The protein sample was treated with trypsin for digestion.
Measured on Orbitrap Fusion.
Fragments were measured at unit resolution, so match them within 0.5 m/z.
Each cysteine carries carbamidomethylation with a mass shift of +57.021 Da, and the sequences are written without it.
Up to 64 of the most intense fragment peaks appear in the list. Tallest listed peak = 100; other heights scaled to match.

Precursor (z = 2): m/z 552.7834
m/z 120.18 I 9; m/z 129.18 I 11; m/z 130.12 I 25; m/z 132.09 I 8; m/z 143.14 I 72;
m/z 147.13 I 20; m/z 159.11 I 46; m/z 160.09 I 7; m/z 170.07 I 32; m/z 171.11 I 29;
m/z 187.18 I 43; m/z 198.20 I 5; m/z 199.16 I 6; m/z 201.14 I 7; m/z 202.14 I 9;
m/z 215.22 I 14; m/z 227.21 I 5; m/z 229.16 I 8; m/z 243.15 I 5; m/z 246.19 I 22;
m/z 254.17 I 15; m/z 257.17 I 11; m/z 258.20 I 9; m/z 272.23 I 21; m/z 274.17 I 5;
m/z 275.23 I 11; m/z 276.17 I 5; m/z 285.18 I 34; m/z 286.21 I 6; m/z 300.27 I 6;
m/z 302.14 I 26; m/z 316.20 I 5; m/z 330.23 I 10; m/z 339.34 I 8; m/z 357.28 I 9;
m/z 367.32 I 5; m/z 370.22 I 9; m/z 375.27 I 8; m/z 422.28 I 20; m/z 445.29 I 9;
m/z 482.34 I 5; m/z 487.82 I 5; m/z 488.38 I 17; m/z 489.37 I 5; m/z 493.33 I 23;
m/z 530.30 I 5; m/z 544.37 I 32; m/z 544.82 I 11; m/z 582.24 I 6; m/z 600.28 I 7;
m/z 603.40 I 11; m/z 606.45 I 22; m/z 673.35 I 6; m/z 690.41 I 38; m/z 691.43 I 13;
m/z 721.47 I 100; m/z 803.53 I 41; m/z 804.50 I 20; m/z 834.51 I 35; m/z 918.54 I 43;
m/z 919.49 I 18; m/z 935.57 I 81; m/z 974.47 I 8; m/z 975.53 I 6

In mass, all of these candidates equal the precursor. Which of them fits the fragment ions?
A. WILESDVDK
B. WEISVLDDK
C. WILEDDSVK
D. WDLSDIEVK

Option D: WDLSDIEVK. The number of matched b and y ions is 3 for A, 3 for B, 4 for C and 9 for D.

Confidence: very high
Labelled peaks: 129.18 [y1-H2O], 130.12 [y1-NH3], 147.13 [y1], 229.16 [y2-NH3], 246.19 [y2], 274.17 [a2], 302.14 [b2], 357.28 [y3-H2O], 375.27 [y3], 488.38 [y4], 489.37 [y4 13C], 600.28 [b5-NH3], 603.40 [y5], 673.35 [y6-NH3], 690.41 [y6], 691.43 [y6 13C], 803.53 [y7], 804.50 [y7 13C], 918.54 [y8], 919.49 [y8 13C]